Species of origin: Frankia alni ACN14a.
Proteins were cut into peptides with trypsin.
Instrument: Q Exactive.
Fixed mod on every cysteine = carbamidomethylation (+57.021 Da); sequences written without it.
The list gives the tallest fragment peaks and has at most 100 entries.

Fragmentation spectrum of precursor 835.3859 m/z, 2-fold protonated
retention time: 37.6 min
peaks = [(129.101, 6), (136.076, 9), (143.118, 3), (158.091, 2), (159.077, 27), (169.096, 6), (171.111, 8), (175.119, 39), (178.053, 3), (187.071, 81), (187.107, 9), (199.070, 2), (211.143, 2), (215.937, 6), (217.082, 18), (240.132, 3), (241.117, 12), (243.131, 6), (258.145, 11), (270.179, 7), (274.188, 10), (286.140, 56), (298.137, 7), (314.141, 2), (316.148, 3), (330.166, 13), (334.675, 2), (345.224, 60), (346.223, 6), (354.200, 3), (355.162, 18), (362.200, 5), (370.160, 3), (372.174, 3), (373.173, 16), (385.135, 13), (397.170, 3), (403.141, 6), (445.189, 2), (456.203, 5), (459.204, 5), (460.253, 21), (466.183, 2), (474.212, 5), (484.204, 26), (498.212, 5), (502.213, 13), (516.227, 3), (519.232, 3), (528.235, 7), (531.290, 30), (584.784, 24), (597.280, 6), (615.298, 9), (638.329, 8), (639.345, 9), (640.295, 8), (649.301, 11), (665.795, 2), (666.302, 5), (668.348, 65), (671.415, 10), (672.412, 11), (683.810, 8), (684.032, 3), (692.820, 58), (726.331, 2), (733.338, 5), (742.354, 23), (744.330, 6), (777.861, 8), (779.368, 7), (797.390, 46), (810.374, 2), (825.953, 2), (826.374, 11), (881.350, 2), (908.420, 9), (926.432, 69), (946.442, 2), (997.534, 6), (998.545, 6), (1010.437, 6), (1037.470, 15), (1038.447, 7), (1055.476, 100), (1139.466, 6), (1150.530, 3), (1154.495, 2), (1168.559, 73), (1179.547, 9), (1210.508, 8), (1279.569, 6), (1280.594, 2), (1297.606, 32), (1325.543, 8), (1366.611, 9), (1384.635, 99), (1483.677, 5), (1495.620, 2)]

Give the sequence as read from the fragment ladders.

The precursor is at m/z 835.3859, its charge is 2+, and its neutral mass is 1668.757 Da.

Reading the y ions from the C-terminus, with water plus a proton (19.018) as the start:
y1 175.119: +156.101 = R
y2 274.188: +99.069 = V
y3 345.224: +71.036 = A
y4 460.253: +115.029 = D
y5 531.290: +71.037 = A
y6 668.348: +137.058 = H
y7 797.390: +129.042 = E
y8 926.432: +129.042 = E
y9 1055.476: +129.044 = E
y10 1168.559: +113.083 = L/I
y11 1297.606: +129.047 = E
y12 1384.635: +87.029 = S
End of the y ladder to MH+: 285.13 = a gap, perhaps E + R, or V + W

b fragments, read from the N-terminus, starting with one proton (1.007):
b ion 187.071: +186.064 = a gap, perhaps W, or A + D, or E + G
b ion 286.140: +99.069 = V
b ion 373.173: +87.033 = S
b ion 502.213: +129.040 = E
b ion 615.298: +113.085 = L/I
b ion 1325.543: +710.245 = an unresolved gap
Delta (MH+ - H2O - last b): 326.21 = an unresolved gap

So far the sequence reads <gap 186.064>VSELEEEHADAVR, with masses in place of the unread parts. Mass does not tell L from I, so L stands for either.

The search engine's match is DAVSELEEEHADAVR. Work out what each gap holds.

186.064: DA, 186.064 by calculation
Total: 1668.759 Da calculated, 1668.757 Da from the precursor.

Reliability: very high, 99%
Peak labels: 175.119 is y1 +R; 274.188 is y2 +V; 345.224 is y3 +A; 460.253 is y4 +D; 531.290 is y5 +A; 668.348 is y6 +H; 797.390 is y7 +E; 926.432 is y8 +E; 1055.476 is y9 +E; 528.235 is y9++; 1168.559 is y10 +L; 584.784 is y10++; 1297.606 is y11 +E; 649.301 is y11++; 1384.635 is y12 +S; 692.820 is y12++; 742.354 is y13++ +V; 187.071 is b2 +DA; 286.140 is b3 +V; 373.173 is b4 +S; 502.213 is b5 +E; 615.298 is b6 +L; 1325.543 is b12; 158.091 is y1-NH3; 908.420 is y8-H2O; 1037.470 is y9-H2O; 1038.447 is y9-NH3; 519.232 is y9-H2O++; 640.295 is y11-H2O++; 1366.611 is y12-H2O; 683.810 is y12-H2O++; 355.162 is b4-H2O; 484.204 is b5-H2O; 726.331 is b7-H2O; 159.077 is a2; 258.145 is a3; 826.374 is parent-H2O++; 143.118 is int. AV-CO; 169.096 is int. VS-H2O; 171.111 is int. AV; 187.107 is int. VS; 199.070 is int. SE-H2O; 217.082 is int. SE; 243.131 is int. EL; 298.137 is int. VSE-H2O; 316.148 is int. VSE; 330.166 is int. SEL; 372.174 is int. ELE